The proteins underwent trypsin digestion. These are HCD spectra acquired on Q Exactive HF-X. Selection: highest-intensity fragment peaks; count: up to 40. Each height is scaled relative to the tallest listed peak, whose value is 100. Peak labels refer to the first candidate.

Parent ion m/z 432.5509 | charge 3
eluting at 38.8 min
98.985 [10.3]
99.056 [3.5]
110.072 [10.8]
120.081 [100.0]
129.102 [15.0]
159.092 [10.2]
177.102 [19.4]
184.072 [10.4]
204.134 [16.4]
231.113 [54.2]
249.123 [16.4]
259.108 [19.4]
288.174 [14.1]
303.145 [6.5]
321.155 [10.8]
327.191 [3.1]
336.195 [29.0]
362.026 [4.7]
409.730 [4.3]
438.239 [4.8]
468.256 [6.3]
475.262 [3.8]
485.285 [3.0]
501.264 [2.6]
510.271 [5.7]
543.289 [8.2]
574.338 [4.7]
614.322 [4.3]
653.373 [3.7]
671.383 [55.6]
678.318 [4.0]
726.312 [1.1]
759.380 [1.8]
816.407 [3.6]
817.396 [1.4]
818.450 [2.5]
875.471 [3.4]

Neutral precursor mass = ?
Neutral mass = 3 × (m/z − 1.00728) = 1294.631 Da.

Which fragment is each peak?
120.081: imm. F, 129.102: y1-H2O, 204.134: y2, 249.123: a2, 259.108: b2-H2O, 327.191: y6-H2O 2+, 336.195: y6 2+, 409.730: y7 2+, 438.239: y8 2+, 468.256: internal PVRD, 475.262: y4, 501.264: y10-H2O 2+, 510.271: y10 2+, 574.338: y5, 653.373: y6-H2O, 671.383: y6, 818.450: y7, 875.471: y8

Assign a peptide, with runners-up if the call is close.
EFGSGFPVRDGK
Certainty: near certain, 99%

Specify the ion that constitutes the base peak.
m/z 120.081, ion imm. F, the immonium ion of phenylalanine.

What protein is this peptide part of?
Lysine-specific demethylase 5B (Kdm5b, Q80Y84), residues 433 to 444.

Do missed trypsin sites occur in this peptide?
1 (after R9).

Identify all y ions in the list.
y2, y4, y5, y6, y7, y8 and y10.